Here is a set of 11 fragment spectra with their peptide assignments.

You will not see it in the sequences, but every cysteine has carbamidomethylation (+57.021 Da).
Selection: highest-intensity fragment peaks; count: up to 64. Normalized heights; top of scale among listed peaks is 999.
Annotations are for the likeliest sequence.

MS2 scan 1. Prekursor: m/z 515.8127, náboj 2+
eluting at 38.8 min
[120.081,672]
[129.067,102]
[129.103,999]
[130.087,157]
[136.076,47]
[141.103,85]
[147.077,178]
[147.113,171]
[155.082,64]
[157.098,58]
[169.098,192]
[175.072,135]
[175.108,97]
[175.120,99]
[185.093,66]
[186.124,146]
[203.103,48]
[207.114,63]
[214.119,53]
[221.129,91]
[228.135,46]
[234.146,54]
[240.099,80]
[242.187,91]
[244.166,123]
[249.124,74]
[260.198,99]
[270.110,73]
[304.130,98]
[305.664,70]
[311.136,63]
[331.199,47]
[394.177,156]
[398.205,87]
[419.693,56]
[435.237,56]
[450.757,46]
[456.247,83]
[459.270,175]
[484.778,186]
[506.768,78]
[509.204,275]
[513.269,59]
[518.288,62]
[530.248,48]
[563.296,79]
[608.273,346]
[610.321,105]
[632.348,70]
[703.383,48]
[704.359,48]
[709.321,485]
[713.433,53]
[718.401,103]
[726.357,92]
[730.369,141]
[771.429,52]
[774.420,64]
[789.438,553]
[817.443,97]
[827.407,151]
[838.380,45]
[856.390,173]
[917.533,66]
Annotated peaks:
mz,ion
147.113,y1
260.198,y2
518.288,y4
718.401,y6
789.438,y7
917.533,y8
459.270,y8++
242.187,b2
771.429,b7
129.103,y1-H2O
130.087,y1-NH3
450.757,y8-NH3++
Peptide: IKATVEELK
Reliability: 99%
Bonds covered: 6 of 8 | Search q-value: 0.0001

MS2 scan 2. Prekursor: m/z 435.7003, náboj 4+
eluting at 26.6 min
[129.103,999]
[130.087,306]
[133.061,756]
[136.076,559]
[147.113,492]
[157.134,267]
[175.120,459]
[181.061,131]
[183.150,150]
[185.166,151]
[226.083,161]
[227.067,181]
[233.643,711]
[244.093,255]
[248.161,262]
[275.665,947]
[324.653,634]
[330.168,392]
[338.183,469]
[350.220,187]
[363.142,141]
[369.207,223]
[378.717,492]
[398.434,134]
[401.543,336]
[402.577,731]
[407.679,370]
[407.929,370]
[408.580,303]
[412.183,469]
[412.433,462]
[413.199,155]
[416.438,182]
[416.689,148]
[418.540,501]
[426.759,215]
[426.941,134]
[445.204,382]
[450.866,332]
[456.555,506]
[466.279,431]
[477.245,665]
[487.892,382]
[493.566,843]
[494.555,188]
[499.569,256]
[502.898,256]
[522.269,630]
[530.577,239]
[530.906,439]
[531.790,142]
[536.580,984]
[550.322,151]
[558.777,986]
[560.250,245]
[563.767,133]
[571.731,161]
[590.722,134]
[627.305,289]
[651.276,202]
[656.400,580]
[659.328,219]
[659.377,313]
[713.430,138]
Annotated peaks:
mz,ion
147.113,y1
466.279,y3
233.643,y3++
369.207,y5++
477.245,y7++
558.777,y8++
627.305,y9++
418.540,y9+++
456.555,y10+++
499.569,y11+++
244.093,b2
129.103,y1-H2O
130.087,y1-NH3
226.083,b2-H2O
227.067,b2-NH3
571.731,b9-NH3++
136.076,immonium Y
Peptide: DQENHYTDRDYRK
Reliability: 99%
Bonds covered: 8 of 12 | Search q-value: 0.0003

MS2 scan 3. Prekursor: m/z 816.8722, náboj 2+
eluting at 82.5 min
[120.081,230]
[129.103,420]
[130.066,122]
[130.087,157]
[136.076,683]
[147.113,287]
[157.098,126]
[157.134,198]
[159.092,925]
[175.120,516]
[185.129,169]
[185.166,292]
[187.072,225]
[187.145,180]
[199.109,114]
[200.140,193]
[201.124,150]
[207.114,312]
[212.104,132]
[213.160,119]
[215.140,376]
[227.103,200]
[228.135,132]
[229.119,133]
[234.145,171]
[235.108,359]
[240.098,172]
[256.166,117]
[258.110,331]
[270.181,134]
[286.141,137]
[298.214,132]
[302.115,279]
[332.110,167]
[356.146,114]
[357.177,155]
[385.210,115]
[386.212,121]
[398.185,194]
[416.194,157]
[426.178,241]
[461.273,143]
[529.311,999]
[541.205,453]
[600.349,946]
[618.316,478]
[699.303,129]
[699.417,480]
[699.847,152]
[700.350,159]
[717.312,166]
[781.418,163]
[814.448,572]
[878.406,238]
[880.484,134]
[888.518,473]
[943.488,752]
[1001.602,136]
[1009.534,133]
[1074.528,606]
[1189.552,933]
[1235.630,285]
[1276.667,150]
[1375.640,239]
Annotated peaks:
mz,ion
175.120,y1
529.311,y5
600.349,y6
699.417,y7
814.448,y8
943.488,y9
1074.528,y10
1189.552,y11
1375.640,y12
187.072,b2
258.110,b3
240.098,b3-H2O
426.178,b4-H2O
541.205,b5-H2O
129.103,int GV-CO
157.098,int GV
199.109,int PT
286.141,int DVA
302.115,int WD
159.092,immonium W
Peptide: EGAWDMEDVAPTGVR
Reliability: 99%
Bonds covered: 10 of 14 | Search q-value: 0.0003

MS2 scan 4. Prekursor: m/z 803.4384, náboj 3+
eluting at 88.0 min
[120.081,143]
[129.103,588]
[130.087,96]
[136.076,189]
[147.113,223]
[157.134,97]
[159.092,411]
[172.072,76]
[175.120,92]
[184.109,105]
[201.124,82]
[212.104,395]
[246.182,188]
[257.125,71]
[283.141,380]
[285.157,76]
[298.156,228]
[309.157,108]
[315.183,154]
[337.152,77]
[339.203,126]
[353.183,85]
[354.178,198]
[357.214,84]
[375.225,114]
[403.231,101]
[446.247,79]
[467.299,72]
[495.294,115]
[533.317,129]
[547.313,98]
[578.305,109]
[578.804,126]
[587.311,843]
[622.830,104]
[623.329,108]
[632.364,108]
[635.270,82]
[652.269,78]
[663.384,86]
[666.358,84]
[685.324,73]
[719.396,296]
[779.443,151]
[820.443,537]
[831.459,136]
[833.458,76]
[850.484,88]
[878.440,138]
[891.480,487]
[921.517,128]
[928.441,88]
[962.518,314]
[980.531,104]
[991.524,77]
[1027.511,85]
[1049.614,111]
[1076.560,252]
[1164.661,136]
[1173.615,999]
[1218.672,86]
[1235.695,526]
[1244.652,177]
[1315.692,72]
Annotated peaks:
mz,ion
147.113,y1
246.182,y2
375.225,y3
632.364,y6
719.396,y7
820.443,y8
891.480,y9
446.247,y9++
962.518,y10
1076.560,y11
1173.615,y12
587.311,y12++
1244.652,y13
622.830,y13++
1315.692,y14
666.358,y21+++
315.183,b2
980.531,b9
547.313,b10++
1164.661,b11
1235.695,b12
129.103,y1-H2O
130.087,y1-NH3
357.214,y3-H2O
578.305,y12-H2O++
298.156,b2-NH3
1218.672,b12-NH3
172.072,int GN
184.109,int PN-CO
212.104,int PN
257.125,int NAA
283.141,int APN
285.157,int QGV
339.203,int PLQ
354.178,int AAPN
467.299,int KPLQ
495.294,int PLQGV
159.092,immonium W
578.804,y12-H2O++ isotope
623.329,y13++ isotope
Peptide: WKPLQGVGNLAAPNAATSSAVEVK
Reliability: 99%
Bonds covered: 15 of 23 | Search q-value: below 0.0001

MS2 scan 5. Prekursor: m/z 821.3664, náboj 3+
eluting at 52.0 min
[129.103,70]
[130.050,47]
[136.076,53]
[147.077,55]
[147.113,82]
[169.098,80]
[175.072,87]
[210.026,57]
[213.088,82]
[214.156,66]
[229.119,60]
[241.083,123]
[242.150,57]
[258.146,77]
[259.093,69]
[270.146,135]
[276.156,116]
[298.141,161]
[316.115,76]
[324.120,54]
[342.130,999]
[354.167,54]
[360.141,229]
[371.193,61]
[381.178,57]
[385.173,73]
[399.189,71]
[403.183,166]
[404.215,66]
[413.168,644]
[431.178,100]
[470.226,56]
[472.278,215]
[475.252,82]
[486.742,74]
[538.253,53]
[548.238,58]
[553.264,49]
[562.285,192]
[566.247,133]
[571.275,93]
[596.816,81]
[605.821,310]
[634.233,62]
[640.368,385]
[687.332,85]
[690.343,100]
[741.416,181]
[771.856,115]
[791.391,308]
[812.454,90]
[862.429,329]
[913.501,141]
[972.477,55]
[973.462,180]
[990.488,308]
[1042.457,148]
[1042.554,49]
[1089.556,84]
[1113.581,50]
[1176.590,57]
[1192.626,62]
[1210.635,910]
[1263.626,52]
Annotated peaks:
mz,ion
147.113,y1
276.156,y2
404.215,y3
475.252,y4
562.285,y5
690.343,y6
791.391,y7
862.429,y8
990.488,y9
1089.556,y10
1176.590,y11
1263.626,y12
175.072,b2
403.183,b4
566.247,b5
129.103,y1-H2O
258.146,y2-H2O
972.477,y9-H2O
973.462,y9-NH3
486.742,y9-H2O++
687.332,y13-H2O++
270.146,b3-H2O
385.173,b4-H2O
548.238,b5-H2O
147.077,a2
538.253,a5
136.076,immonium Y
Peptide: SSLDYSSDSEQSSVQATQSAQEK
Reliability: 99%
Bonds covered: 15 of 22 | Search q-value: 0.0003

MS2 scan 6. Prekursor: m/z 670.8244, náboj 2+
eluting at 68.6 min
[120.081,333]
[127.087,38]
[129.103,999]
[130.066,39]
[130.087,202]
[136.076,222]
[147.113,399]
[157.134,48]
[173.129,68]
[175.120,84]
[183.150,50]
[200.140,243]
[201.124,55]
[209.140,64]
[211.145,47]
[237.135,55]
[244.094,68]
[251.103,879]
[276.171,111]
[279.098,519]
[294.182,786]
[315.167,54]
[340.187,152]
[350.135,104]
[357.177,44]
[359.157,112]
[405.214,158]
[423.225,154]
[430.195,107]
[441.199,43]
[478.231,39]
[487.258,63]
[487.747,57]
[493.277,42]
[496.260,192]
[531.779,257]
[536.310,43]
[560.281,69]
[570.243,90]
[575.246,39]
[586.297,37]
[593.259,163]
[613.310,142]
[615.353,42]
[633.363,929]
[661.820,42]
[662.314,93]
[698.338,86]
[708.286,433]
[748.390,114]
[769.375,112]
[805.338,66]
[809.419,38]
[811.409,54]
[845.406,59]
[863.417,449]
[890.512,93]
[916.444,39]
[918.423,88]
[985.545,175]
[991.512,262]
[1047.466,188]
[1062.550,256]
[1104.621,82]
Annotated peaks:
mz,ion
147.113,y1
294.182,y2
423.225,y3
536.310,y4
633.363,y5
748.390,y6
863.417,y7
991.512,y8
496.260,y8++
1062.550,y9
531.779,y9++
613.310,y10++
279.098,b2
350.135,b3
478.231,b4
593.259,b5
708.286,b6
805.338,b7
918.423,b8
1047.466,b9
129.103,y1-H2O
130.087,y1-NH3
276.171,y2-H2O
405.214,y3-H2O
615.353,y5-H2O
845.406,y7-H2O
487.258,y8-H2O++
487.747,y8-NH3++
575.246,b5-H2O
251.103,a2
661.820,parent-H2O++
662.314,parent-NH3++
183.150,int PL-CO
200.140,int AK
211.145,int PL
315.167,int AKD
340.187,int PLE
359.157,int KDD
430.195,int AKDD
441.199,int DDPL
120.081,immonium F
136.076,immonium Y
Peptide: DYAKDDPLEFK
Reliability: 99%
Bonds covered: 10 of 10 | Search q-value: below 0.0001

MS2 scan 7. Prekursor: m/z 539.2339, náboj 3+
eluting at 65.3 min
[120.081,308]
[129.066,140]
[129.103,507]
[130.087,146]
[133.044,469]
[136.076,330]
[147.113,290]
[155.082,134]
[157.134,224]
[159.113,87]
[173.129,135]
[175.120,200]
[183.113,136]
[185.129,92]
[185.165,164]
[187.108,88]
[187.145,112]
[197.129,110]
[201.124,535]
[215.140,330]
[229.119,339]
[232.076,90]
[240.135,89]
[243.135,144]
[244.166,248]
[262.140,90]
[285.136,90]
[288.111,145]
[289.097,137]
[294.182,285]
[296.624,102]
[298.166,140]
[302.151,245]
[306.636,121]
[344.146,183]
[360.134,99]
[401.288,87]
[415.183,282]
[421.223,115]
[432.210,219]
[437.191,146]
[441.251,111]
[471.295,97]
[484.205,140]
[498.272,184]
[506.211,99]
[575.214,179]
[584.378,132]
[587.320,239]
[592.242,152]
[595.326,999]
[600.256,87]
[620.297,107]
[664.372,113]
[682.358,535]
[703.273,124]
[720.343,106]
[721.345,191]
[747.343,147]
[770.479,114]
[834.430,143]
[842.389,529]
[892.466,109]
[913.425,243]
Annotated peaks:
mz,ion
147.113,y1
294.182,y2
441.251,y3
498.272,y4
595.326,y5
298.166,y5++
682.358,y6
842.389,y7
913.425,y8
506.211,y13+++
229.119,b2
344.146,b3
415.183,b4
575.214,b5
703.273,b6
129.103,y1-H2O
130.087,y1-NH3
201.124,a2
155.082,int PG
232.076,int AC
289.097,int CQ
302.151,int PGF
360.134,int ACQ
120.081,immonium F
133.044,immonium C(cam)
Peptide: VEDACQACSPGFFK
Reliability: 99%
Bonds covered: 13 of 13 | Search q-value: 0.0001

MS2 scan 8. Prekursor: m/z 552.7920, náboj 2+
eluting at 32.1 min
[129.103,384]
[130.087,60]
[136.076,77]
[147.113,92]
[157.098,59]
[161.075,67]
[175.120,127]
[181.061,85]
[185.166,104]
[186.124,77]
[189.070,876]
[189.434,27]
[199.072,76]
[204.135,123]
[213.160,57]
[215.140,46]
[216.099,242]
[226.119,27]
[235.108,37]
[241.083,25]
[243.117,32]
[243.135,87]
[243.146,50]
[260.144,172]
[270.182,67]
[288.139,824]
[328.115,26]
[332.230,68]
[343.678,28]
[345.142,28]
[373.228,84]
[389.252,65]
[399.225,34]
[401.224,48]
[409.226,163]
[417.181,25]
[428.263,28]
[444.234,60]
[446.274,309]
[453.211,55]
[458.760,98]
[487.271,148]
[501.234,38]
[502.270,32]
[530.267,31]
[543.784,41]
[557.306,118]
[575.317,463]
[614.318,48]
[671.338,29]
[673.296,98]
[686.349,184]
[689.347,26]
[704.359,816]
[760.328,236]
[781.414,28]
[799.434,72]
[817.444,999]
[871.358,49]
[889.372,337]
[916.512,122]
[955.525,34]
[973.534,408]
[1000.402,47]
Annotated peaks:
mz,ion
147.113,y1
204.135,y2
332.230,y3
389.252,y4
446.274,y5
575.317,y6
704.359,y7
817.444,y8
409.226,y8++
916.512,y9
458.760,y9++
973.534,y10
487.271,y10++
189.070,b2
288.139,b3
401.224,b4
530.267,b5
129.103,y1-H2O
130.087,y1-NH3
186.124,y2-H2O
557.306,y6-H2O
686.349,y7-H2O
343.678,y7-H2O++
799.434,y8-H2O
955.525,y10-H2O
161.075,a2
260.144,a3
373.228,a4
502.270,a5
543.784,parent-H2O++
157.098,int GV
185.166,int VL-CO
213.160,int VL
215.140,int LE-CO
243.135,int LE
243.146,int GGK
270.182,int GVL
399.225,int GVLE
Peptide: MGVLEEGGKGK
Reliability: 99%
Bonds covered: 10 of 10 | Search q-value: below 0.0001

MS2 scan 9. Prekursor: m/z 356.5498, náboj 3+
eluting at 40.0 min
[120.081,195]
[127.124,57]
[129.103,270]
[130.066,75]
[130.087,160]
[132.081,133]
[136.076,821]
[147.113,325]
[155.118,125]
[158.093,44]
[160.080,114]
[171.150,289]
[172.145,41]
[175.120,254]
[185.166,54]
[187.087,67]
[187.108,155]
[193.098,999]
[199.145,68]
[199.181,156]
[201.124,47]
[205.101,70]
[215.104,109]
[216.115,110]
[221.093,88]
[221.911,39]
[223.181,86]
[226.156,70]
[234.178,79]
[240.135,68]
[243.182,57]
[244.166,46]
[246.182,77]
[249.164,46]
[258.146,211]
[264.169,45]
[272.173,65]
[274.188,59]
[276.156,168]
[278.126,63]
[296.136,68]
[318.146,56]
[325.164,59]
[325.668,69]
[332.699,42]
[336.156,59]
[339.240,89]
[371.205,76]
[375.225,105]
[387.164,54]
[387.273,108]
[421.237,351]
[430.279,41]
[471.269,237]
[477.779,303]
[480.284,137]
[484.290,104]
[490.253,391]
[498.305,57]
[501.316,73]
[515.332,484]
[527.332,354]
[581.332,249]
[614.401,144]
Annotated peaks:
mz,ion
175.120,y1
471.269,y4
421.237,y7++
477.779,y8++
158.093,y1-NH3
199.181,a2
Peptide: LLVRDPAQR
Reliability: 90%
Bonds covered: 4 of 8 | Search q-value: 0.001

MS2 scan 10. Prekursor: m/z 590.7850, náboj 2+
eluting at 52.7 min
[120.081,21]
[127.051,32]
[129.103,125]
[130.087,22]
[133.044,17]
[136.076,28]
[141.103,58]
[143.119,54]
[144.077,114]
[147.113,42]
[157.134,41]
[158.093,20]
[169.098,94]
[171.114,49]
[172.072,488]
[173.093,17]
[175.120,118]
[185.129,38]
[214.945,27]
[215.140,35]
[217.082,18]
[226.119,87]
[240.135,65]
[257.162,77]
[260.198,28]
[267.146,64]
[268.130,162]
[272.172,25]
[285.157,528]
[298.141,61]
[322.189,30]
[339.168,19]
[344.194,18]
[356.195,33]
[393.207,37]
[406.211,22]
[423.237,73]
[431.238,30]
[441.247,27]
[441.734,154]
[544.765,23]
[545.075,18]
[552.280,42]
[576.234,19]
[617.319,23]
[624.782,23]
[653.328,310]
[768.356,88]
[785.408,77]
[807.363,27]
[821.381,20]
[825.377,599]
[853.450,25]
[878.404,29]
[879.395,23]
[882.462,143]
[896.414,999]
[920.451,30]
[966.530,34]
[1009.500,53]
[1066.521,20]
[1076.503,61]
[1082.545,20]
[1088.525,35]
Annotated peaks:
mz,ion
175.120,y1
322.189,y2
423.237,y3
552.280,y4
653.328,y5
768.356,y6
825.377,y7
896.414,y8
1009.500,y9
1066.521,y10
172.072,b2
285.157,b3
356.195,b4
158.093,y1-NH3
406.211,y3-NH3
807.363,y7-H2O
878.404,y8-H2O
879.395,y8-NH3
267.146,b3-H2O
268.130,b3-NH3
339.168,b4-NH3
144.077,a2
257.162,a3
143.119,int GL-CO
157.134,int LA-CO
171.114,int GL
185.129,int LA
217.082,int DT
120.081,immonium F
Peptide: NGLAGDTETFR
Reliability: 99%
Bonds covered: 10 of 10 | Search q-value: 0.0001

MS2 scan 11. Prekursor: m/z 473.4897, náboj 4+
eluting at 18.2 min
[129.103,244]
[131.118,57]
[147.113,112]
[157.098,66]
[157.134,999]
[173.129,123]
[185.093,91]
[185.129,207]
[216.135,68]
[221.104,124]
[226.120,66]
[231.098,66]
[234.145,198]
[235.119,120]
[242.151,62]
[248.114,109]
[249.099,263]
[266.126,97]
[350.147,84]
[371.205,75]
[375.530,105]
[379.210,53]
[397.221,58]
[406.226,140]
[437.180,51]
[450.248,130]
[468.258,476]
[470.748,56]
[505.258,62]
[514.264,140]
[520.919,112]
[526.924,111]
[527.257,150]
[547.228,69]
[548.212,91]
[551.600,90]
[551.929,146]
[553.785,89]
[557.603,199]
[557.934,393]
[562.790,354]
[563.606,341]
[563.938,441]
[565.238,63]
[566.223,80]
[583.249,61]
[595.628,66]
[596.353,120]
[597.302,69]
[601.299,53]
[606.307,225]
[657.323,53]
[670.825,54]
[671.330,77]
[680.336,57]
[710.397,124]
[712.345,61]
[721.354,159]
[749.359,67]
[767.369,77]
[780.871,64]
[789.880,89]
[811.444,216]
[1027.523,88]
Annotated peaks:
mz,ion
147.113,y1
234.145,y2
371.205,y3
468.258,y4
596.353,y5
710.397,y6
811.444,y7
406.226,y7++
470.748,y8++
1027.523,y9
514.264,y9++
562.790,y10++
375.530,y10+++
606.307,y11++
670.825,y12++
721.354,y13++
789.880,y14++
526.924,y14+++
185.129,b2
450.248,b4
680.336,b6
767.369,b7
712.345,b13++
129.103,y1-H2O
216.135,y2-H2O
226.120,y4-NH3++
397.221,y7-H2O++
505.258,y9-H2O++
553.785,y10-H2O++
597.302,y11-H2O++
780.871,y14-H2O++
749.359,b7-H2O
157.134,a2
157.098,int SP-CO
185.093,int SP
231.098,int TE
235.119,int PH
242.151,int LQ
266.126,int QH
379.210,int LQH
657.323,int PSETNK
527.257,y14+++ isotope
671.330,y12++ isotope
Peptide: ALQHTESPSETNKPHSK
Reliability: 99%
Bonds covered: 15 of 16 | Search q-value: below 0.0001

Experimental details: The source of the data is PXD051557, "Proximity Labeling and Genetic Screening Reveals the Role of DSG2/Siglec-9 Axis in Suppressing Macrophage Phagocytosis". The sample originates from Homo sapiens. A375 cells labeled with Siglec-9-APEX2-Fc or mutant bait (biotin-phenol/H2O2), lysed, biotinylated proteins enriched on streptavidin beads, on-bead trypsin digestion, C18 StageTip desalting; label-free LC-MS/MS on Q Exactive. The digestion used trypsin. Instrument: Q Exactive, HCD.